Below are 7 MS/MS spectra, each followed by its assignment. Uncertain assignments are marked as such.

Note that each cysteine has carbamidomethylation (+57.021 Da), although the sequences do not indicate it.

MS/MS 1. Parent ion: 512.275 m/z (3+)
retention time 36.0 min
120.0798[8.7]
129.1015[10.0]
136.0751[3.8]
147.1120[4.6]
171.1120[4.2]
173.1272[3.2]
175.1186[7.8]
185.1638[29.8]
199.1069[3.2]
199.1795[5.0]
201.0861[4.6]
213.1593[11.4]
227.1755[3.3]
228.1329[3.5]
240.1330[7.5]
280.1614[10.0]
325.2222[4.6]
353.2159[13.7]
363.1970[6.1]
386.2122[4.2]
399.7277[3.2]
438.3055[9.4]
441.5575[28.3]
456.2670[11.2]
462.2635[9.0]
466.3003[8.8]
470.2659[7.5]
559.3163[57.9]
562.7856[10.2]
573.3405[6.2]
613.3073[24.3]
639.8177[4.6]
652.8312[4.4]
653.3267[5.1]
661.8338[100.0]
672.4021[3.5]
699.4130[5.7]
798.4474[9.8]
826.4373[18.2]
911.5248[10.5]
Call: IVPTINEGAGVVTSR plus a sodium ion in place of a proton (+21.982 Da), site not determined (40%); something unlisted (60%)
Peaks accounted for: 661.8338 y13^2+, 185.1638 a2, 441.5575 y13^3+, 613.3073 y12^2+, 213.1593 b2, 562.7856 y11^2+, 462.2635 y4, 175.1186 y1, 363.1970 y3, 653.3267 y13-17^2+, 652.8312 y13-18^2+, 171.1120 internal PT-28, 228.1329 internal IN, 199.1069 internal PT

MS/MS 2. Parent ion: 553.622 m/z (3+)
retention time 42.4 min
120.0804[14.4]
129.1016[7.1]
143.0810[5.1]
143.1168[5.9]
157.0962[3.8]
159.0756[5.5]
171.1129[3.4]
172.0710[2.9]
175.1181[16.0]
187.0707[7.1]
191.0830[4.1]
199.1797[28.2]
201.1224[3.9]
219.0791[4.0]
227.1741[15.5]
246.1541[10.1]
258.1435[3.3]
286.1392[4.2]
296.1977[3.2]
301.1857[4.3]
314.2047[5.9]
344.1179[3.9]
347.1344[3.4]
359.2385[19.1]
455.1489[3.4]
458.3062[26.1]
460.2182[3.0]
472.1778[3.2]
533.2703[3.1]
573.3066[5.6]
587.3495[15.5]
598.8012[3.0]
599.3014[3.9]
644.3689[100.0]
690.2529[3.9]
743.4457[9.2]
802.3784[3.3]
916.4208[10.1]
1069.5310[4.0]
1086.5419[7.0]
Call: IISMQN(deam)GGNVGEVLAR (85%); IISMQNGGN(deam)VGEVLAR (5%)
Mods: deamidation on N6
Elemental formula: C69H119N21O24S
Cleavages seen: 11 of 15
From protein: Probable arginine kinase ZC434.8 (ZC434.8, Q27535)
Organism: Caenorhabditis elegans
Peaks accounted for under the best match: 644.3689 y6, 199.1797 a2, 458.3062 y4, 359.2385 y3, 175.1181 y1, 227.1741 b2, 587.3495 y5, 246.1541 y2, 916.4208 b9, 743.4457 y7, 187.0707 internal GE, 129.1016 internal VG-28, 1086.5419 y11, 314.2047 b3, 573.3066 b5, 159.0756 internal GE-28, 286.1392 internal VGE, 191.0830 internal SM-28, 1069.5310 y11-17, 219.0791 internal SM, 344.1179 internal N(deam)GGN, 201.1224 internal IS, 599.3014 y12-17^2+, 157.0962 internal VG, 347.1344 internal SMQ, 802.3784 b8, 296.1977 b3-18, 460.2182 internal ISMQ, 598.8012 y12-18^2+, 172.0710 internal GN

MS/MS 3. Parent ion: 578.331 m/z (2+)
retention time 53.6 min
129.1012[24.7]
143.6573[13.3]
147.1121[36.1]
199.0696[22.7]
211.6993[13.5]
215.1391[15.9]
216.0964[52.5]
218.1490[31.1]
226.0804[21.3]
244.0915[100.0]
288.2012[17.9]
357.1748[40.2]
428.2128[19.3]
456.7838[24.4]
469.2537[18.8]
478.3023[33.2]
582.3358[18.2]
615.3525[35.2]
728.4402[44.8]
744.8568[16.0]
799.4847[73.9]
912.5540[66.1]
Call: NELALHFLAK (99%)
Mods: none
Elemental formula: C54H86N14O14
Cleavages seen: 7 of 9
From protein: T-complex protein 1 subunit delta (cct-4, P47208)
Organism: Caenorhabditis elegans
Peaks accounted for: 244.0915 b2, 799.4847 y7, 912.5540 y8, 216.0964 a2, 728.4402 y6, 357.1748 b3, 147.1121 y1, 615.3525 y5, 478.3023 y4, 218.1490 y2, 129.1012 y1-18, 456.7838 y8^2+, 226.0804 b2-18, 428.2128 b4, 469.2537 internal ALHF

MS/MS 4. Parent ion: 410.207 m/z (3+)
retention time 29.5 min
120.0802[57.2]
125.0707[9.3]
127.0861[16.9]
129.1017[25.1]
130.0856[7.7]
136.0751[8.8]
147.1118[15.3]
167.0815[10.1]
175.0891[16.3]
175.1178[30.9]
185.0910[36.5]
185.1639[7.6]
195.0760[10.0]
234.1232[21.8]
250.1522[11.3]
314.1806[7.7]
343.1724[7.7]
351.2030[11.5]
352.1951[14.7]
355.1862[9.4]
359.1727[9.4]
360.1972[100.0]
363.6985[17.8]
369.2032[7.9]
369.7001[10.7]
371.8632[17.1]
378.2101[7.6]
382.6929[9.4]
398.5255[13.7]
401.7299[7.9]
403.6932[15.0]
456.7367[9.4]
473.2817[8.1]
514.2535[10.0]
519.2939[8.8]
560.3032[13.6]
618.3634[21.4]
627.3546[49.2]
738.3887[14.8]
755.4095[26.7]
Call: DPNFQAT(-h2o)IGQR (90%)
Mods: dehydration on T7
Elemental formula: C53H81N17O17
Cleavages seen: 6 of 10
From protein: Zinc metalloproteinase nas-34 (hch-1, Q21059)
Organism: Caenorhabditis elegans
Peaks accounted for: 360.1972 y3, 120.0802 immonium F, 627.3546 y6, 185.0910 a2, 175.1178 y1, 755.4095 y7, 371.8632 y10^3+, 738.3887 y7-17, 369.7001 y7-17^2+, 195.0760 b2-18, 359.1727 internal PNF, 473.2817 y4, 369.2032 y7-18^2+, 314.1806 y6^2+, 343.1724 y3-17, 378.2101 y7^2+

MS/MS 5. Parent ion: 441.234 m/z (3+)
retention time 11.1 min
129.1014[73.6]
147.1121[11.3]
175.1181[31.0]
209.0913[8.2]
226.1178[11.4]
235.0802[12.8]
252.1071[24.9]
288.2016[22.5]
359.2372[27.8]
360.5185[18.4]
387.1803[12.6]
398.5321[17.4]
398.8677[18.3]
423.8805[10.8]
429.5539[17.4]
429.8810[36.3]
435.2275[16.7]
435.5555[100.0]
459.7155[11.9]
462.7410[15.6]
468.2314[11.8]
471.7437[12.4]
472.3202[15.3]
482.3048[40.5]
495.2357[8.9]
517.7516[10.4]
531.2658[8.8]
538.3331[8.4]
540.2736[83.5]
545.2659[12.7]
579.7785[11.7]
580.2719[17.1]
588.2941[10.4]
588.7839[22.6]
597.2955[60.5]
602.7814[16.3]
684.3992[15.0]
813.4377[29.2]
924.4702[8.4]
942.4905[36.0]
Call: KNHEEEVS(-h2o)VLR (75%); KNHEEE(-h2o)VSVLR (10%); something unlisted (15%)
Peaks accounted for under the best match: 435.5555 parent-17^3+, 540.2736 y9^2+, 597.2955 y10^2+, 942.4905 y8, 175.1181 y1, 813.4377 y7, 252.1071 internal NH, 588.7839 y10-17^2+, 288.2016 y2, 360.5185 y9^3+, 398.8677 y10^3+ M+1, 398.5321 y10^3+, 435.2275 parent-18^3+, 462.7410 y8-18^2+, 684.3992 y6, 471.7437 y8^2+, 226.1178 b2-17, 517.7516 b9^2+, 588.2941 y10-18^2+, 531.2658 y9-18^2+, 924.4702 y8-18, 538.3331 y5-17

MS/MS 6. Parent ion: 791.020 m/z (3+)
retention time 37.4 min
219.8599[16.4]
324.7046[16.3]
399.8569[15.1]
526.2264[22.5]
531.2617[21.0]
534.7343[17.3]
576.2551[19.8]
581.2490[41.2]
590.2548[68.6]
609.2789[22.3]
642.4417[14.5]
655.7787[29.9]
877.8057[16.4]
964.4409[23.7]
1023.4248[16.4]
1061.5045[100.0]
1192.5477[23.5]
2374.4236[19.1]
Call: M(ox)AAS(-h2o)HLPESEQMPSLNSMEQR (30%); something unlisted (70%)
Peaks accounted for: 1061.5045 y9, 590.2548 b11^2+, 581.2490 b11-18^2+, 655.7787 b12^2+, 964.4409 y8, 1192.5477 y10, 526.2264 b10^2+, 609.2789 b6, 531.2617 y9^2+

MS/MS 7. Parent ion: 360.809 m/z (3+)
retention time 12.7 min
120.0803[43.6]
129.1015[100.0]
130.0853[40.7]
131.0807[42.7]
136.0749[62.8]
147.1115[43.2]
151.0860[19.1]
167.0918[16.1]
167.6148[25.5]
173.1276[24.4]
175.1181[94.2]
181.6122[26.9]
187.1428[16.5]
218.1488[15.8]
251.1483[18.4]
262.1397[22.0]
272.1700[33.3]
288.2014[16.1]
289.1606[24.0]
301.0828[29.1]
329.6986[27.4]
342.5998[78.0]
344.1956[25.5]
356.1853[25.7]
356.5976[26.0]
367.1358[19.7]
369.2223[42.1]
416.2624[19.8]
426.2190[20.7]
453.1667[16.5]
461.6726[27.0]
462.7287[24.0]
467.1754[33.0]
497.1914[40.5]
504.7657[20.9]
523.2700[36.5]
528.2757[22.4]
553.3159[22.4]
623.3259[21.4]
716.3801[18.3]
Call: SAECPEPPR + a calcium ion in place of two protons (+37.947 Da) (site open) (90%)
Peaks accounted for: 175.1181 y1, 131.0807 a2, 369.2223 y3, 497.1914 y8^2+, 272.1700 y2, 461.6726 y7^2+

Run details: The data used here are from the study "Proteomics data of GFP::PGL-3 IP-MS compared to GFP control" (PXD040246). Organism of origin: Caenorhabditis elegans. Recorded for this sample: material: embryos; treatment: heat stress (26 °C); extract: GFP-Trap immunoprecipitation. Digestion was done with trypsin. Run on Orbitrap Exploris 480, fragmented with HCD.